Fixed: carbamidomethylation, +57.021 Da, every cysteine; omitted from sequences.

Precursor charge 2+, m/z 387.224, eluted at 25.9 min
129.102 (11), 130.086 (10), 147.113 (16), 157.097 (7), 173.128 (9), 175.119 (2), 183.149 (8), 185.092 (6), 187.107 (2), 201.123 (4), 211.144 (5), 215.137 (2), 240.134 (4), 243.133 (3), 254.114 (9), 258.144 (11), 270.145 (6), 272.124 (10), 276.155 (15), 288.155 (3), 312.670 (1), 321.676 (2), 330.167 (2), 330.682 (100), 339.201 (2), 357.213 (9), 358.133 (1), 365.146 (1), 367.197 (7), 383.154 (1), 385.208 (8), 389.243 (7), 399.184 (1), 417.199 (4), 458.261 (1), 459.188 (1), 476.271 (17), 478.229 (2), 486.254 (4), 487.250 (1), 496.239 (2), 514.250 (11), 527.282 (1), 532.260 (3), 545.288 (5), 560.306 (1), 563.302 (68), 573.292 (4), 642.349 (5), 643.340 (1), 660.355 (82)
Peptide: LPSSIEK - 99%
Modifications: none
Formula: C34H60N8O12
Bonds covered: 6 of 6
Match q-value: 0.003
Source protein: Immunoglobulin heavy constant gamma 4 (IGHG4, P01861)
Location: 208-214
Precursor neutral mass: 772.433 Da
Labelled peaks: 129.10 y_1-H2O, 130.09 y_1-NH3, 147.11 y_1, 157.10 int PS-CO, 173.13 int SI-CO, 183.15 a_2, 185.09 int PS, 201.12 int SI, 211.14 b_2, 215.14 int IE-CO, 243.13 int IE, 254.11 int PSS-H2O, 258.14 y_2-H2O, 270.15 int SSI-H2O, 272.12 int PSS, 276.16 y_2, 288.16 int SSI, 321.68 y_6-H2O++, 330.17 int SIE, 330.68 y_6++, 357.21 a_4, 367.20 b_4-H2O, 385.21 b_4, 389.24 y_3, 417.20 int SSIE, 458.26 y_4-H2O, 476.27 y_4, 514.25 int PSSIE, 545.29 y_5-H2O, 563.30 y_5, 642.35 y_6-H2O, 660.36 y_6

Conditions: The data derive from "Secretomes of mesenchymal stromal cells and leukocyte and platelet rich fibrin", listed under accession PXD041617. Biological source: Homo sapiens. Experimental condition: material: L-PRF conditioned medium; extract: conditioned medium, 3 kDa ultrafiltration. Digestion: trypsin. Acquired on LTQ Orbitrap Elite with HCD.